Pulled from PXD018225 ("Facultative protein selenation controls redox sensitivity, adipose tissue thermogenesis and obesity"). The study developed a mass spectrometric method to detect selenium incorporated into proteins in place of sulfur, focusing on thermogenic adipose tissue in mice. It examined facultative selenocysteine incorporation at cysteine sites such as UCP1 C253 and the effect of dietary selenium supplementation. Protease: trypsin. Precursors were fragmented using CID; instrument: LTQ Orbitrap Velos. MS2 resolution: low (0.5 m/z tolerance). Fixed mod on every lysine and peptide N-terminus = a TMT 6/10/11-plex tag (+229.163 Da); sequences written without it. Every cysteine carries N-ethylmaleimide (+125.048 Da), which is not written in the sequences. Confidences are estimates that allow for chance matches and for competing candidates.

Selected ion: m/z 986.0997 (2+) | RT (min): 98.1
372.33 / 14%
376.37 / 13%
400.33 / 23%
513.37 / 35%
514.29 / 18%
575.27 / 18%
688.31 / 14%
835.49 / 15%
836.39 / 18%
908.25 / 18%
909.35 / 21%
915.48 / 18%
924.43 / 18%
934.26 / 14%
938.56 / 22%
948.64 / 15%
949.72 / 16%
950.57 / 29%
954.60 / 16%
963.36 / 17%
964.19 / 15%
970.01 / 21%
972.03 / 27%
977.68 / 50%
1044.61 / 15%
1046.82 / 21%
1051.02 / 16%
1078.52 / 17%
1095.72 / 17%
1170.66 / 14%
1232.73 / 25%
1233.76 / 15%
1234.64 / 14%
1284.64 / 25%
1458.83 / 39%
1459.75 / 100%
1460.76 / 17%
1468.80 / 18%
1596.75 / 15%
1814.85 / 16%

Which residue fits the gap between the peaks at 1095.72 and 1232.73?
The two peaks differ by 137.01; this matches histidine (H), residue mass 137.06.

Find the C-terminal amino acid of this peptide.
K = lysine.

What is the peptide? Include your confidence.
GLLPEHFLFLAQK
Probability: 99%
Close rivals: n/a

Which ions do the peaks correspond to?
| m/z | ion |
|---|---|
| 372.33 | a2 |
| 376.37 | y1 |
| 400.33 | b2 |
| 513.37 | b3 |
| 575.27 | y3 |
| 835.49 | y5 |
| 948.64 | y6 |
| 1095.72 | y7 |
| 1232.73 | y8 |
| 1233.76 | y8 iso1 |
| 1458.83 | y10 |

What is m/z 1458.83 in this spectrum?
It is y10 at m/z 1458.83: the last 10 residues (PEHFLFLAQK), charge 1+.

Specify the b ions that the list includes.
b2 and b3.

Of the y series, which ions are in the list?
y1, y3, y5, y6, y7, y8 and y10.